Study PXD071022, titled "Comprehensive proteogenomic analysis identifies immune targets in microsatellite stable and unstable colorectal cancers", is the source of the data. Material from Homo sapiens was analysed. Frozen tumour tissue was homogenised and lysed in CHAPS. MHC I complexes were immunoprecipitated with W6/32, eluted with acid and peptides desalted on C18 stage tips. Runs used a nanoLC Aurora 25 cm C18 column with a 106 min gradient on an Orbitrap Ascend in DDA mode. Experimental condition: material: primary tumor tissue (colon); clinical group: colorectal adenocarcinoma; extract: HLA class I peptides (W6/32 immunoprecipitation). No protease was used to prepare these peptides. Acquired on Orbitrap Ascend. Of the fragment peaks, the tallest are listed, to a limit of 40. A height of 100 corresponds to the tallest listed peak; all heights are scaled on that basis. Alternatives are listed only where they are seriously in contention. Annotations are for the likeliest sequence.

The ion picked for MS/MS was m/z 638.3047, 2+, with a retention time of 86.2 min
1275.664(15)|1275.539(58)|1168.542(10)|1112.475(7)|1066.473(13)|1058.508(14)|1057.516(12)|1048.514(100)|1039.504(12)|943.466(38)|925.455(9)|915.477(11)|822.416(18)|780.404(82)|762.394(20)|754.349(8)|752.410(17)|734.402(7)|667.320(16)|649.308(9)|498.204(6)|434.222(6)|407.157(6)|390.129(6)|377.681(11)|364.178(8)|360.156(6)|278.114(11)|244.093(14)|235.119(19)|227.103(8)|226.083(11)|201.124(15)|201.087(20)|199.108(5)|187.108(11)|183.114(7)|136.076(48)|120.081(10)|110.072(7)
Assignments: 110.072 -> imm(H), 120.081 -> imm(F), 136.076 -> imm(Y), 201.087 -> y2-H2O, 226.083 -> internal NE-H2O, 235.119 -> b2, 244.093 -> internal NE, 278.114 -> internal YN, 360.156 -> internal PFD, 364.178 -> b3-H2O, 407.157 -> internal YNE, 649.308 -> b6-H2O, 667.320 -> b6, 752.410 -> a7, 762.394 -> b7-H2O, 780.404 -> b7, 915.477 -> a8, 925.455 -> b8-H2O, 943.466 -> b8, 1039.504 -> b9-H2O, 1057.516 -> b9, 1168.542 -> b10-H2O
Call: HPFDLGLYNEA, probability 99%
Modified residues: none
Elemental formula: C59H82N14O18
Calculated mass: 1274.5932 Da
Backbone bonds with an ion: 5 of 10
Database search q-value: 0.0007
Source protein: Replication protein A 14 kDa subunit (RPA3, P35244)
Position in protein: 92-102
Protein's organism: Homo sapiens
Neutral mass: 1274.595 Da
Order not fixed by the main ion series: H1-P2, F3-G6, E10-A11